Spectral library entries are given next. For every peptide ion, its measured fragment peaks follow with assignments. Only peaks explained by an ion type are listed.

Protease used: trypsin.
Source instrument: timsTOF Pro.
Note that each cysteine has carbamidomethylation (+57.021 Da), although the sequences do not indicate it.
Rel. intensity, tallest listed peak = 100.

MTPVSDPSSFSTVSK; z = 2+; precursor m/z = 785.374
<1337.654, 100> = y13
<939.475, 15> = y9
<1141.530, 11> = y11
<399.187, 8> = int. PVSD
<1438.701, 6> = y14
<1054.502, 4> = y10
<660.825, 2> = y13-NH3++
<429.212, 2> = b4
<631.279, 2> = b6
<521.289, 1> = y5
<1240.609, 1> = y12
<842.420, 1> = y8
<434.260, 1> = y4
Confidence: 0.99

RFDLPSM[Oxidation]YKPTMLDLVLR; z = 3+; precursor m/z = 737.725
<2211.160, 100> = prec
<1057.605, 33> = y9
<1026.469, 10> = b8
<532.285, 6> = b4
<1090.561, 5> = b9-CH4SO
<863.401, 5> = b7
<1596.797, 3> = b13
<1923.951, 2> = b16
<615.379, 2> = y5
<1154.564, 2> = b9
<1039.593, 2> = y9-H2O
<860.504, 1> = y7 13C
<859.501, 1> = y7
<419.203, 1> = b3
<500.354, 1> = y4
<668.327, 1> = b11-NH3++
<698.365, 1> = b6-H2O
Confidence: 0.99

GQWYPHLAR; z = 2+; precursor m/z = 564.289
<593.350, 100> = y5
<756.411, 53> = y6
<576.325, 19> = y5-NH3
<942.486, 14> = y7
<496.296, 9> = y4
<372.164, 5> = b3
<359.241, 5> = y3
<463.236, 4> = y7-NH3++
<248.649, 3> = y4++
<378.709, 2> = y6++
<479.269, 2> = y4-NH3
Confidence: 0.99

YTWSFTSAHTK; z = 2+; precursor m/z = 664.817
<878.434, 100> = y8
<791.401, 50> = y7
<1064.514, 50> = y9
<644.334, 40> = y6
<1047.492, 24> = y9-NH3
<385.216, 17> = y3
<860.422, 15> = y8-H2O
<543.286, 15> = y5
<1165.561, 14> = y10
<524.249, 12> = y9-NH3++
<1046.503, 10> = y9-H2O
<626.323, 10> = y6-H2O
<520.219, 9> = b4-H2O
<433.184, 9> = b3-H2O
<456.253, 8> = y4
<532.763, 8> = y9++
<367.209, 6> = y3-H2O
<397.182, 6> = int. TSAH
<773.392, 4> = y7-H2O
<274.119, 4> = int. WS
<656.311, 3> = prec-H2O++ 13C
<265.117, 3> = b2
<655.815, 3> = prec-H2O++
<248.159, 3> = y2
<510.233, 3> = a4
<1148.555, 3> = y10-H2O 13C
<375.163, 2> = int. TWS
<538.227, 2> = b4
<260.137, 2> = int. TW-CO
<1147.550, 2> = y10-H2O
<438.243, 2> = y4-H2O
<288.134, 2> = int. TW
<523.754, 2> = y9-H2O++
<667.290, 2> = b5-H2O
<237.123, 2> = a2
<451.196, 2> = b3
<296.132, 2> = int. SAH
<525.278, 1> = y5-H2O
<310.151, 1> = int. AHT
<239.113, 1> = int. HT
<407.193, 1> = int. FTSA
Confidence: 0.99